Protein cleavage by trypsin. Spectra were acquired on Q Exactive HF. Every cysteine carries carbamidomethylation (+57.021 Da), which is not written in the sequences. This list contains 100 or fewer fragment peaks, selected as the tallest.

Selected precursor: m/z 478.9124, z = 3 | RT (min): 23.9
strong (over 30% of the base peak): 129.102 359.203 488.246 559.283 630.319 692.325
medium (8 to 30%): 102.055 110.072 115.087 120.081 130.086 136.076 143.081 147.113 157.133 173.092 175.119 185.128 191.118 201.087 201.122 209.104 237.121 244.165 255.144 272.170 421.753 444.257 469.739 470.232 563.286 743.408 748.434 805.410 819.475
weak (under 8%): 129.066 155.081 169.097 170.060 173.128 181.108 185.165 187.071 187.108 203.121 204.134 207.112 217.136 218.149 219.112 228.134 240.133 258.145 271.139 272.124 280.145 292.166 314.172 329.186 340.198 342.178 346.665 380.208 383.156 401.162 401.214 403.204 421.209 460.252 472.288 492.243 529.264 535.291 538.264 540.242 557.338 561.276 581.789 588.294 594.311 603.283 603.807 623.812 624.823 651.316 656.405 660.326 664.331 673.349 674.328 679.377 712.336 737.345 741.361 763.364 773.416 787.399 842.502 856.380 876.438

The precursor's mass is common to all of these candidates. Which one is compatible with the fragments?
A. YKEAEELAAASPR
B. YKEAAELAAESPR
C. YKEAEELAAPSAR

Candidate B.

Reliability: 0.98
Marked peaks: y5 (559.28), y4 (488.25), y6 (630.32), y3 (359.20), b6 (692.33), immonium Y (136.08), y1 (175.12), b7 (805.41), internal EA (201.09), y2-17 (255.14), internal LA-28 (157.13), internal AA (143.08), immonium E (102.06), internal EA-28 (173.09), y4-18 (470.23), internal AA-28 (115.09), internal LA (185.13), y2 (272.17), b5 (563.29), y7 (743.41), b8 (876.44), b6(2+) (346.67), internal KE-18 (240.13), b7(2+) (403.20), b2 (292.17), b4 (492.24), b3 (421.21), y3-17 (342.18), y5-18(2+) (271.14), b7-18 (787.40), internal EAA (272.12), y5(2+) (280.15), internal KE (258.15), a6 (664.33), a5 (535.29), internal AEL (314.17)